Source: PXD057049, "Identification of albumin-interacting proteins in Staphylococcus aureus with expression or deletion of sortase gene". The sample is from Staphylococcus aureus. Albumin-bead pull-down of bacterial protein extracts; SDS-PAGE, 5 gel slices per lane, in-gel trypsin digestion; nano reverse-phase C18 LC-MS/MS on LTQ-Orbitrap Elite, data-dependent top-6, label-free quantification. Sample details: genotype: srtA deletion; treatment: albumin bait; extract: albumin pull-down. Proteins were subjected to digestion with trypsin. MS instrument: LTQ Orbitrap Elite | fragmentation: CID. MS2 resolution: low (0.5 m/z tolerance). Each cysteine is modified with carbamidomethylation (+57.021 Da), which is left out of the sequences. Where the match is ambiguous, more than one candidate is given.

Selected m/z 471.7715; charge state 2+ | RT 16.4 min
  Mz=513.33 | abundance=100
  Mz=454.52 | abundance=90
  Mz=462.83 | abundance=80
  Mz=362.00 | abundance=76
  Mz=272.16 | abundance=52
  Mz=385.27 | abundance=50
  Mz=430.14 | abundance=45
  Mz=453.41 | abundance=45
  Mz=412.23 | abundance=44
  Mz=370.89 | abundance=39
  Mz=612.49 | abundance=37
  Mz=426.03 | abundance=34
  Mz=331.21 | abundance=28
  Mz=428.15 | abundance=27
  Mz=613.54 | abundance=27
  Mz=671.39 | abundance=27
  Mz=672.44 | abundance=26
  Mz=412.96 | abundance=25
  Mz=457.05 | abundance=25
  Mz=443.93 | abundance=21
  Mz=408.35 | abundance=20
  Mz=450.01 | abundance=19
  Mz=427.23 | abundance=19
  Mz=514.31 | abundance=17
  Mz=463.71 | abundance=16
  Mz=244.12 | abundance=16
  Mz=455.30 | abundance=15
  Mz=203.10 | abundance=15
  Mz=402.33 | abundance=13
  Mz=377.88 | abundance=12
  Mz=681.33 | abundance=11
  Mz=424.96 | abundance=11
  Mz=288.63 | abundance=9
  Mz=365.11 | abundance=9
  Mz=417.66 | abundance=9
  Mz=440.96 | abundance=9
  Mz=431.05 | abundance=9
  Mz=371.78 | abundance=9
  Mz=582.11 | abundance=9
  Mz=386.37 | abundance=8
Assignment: SDQVKIPR (99%)
Mods: none | Molecular formula: C40H71N13O13 | Mass error: -1.0 ppm | Protein match: Redox-sensing transcriptional repressor Rex (rex, P60385) | Location: 2-9 | Organism: Staphylococcus aureus | Neutral mass: 941.528 Da | Stretches of unproven order: S1-D2, P7-R8
Ions assigned:
  Mz=513.33 | abundance=100 | annotation=y4
  Mz=454.52 | abundance=90 | annotation=n/a
  Mz=462.83 | abundance=80 | annotation=p-H2O++
  Mz=362.00 | abundance=76 | annotation=n/a
  Mz=272.16 | abundance=52 | annotation=y2
  Mz=385.27 | abundance=50 | annotation=y3
  Mz=430.14 | abundance=45 | annotation=b4
  Mz=453.41 | abundance=45 | annotation=n/a
  Mz=412.23 | abundance=44 | annotation=b4-H2O
  Mz=370.89 | abundance=39 | annotation=y6++
  Mz=612.49 | abundance=37 | annotation=y5
  Mz=426.03 | abundance=34 | annotation=n/a
  Mz=331.21 | abundance=28 | annotation=b3
  Mz=428.15 | abundance=27 | annotation=n/a
  Mz=613.54 | abundance=27 | annotation=n/a
  Mz=671.39 | abundance=27 | annotation=b6
  Mz=672.44 | abundance=26 | annotation=n/a
  Mz=412.96 | abundance=25 | annotation=n/a
  Mz=457.05 | abundance=25 | annotation=n/a
  Mz=443.93 | abundance=21 | annotation=n/a
  Mz=408.35 | abundance=20 | annotation=n/a
  Mz=450.01 | abundance=19 | annotation=n/a
  Mz=427.23 | abundance=19 | annotation=n/a
  Mz=514.31 | abundance=17 | annotation=y4 iso1
  Mz=463.71 | abundance=16 | annotation=n/a
  Mz=244.12 | abundance=16 | annotation=n/a
  Mz=455.30 | abundance=15 | annotation=n/a
  Mz=203.10 | abundance=15 | annotation=b2
  Mz=402.33 | abundance=13 | annotation=n/a
  Mz=377.88 | abundance=12 | annotation=n/a
  Mz=681.33 | abundance=11 | annotation=n/a
  Mz=424.96 | abundance=11 | annotation=n/a
  Mz=288.63 | abundance=9 | annotation=n/a
  Mz=365.11 | abundance=9 | annotation=n/a
  Mz=417.66 | abundance=9 | annotation=n/a
  Mz=440.96 | abundance=9 | annotation=n/a
  Mz=431.05 | abundance=9 | annotation=b4 iso1
  Mz=371.78 | abundance=9 | annotation=n/a
  Mz=582.11 | abundance=9 | annotation=n/a
  Mz=386.37 | abundance=8 | annotation=y3 iso1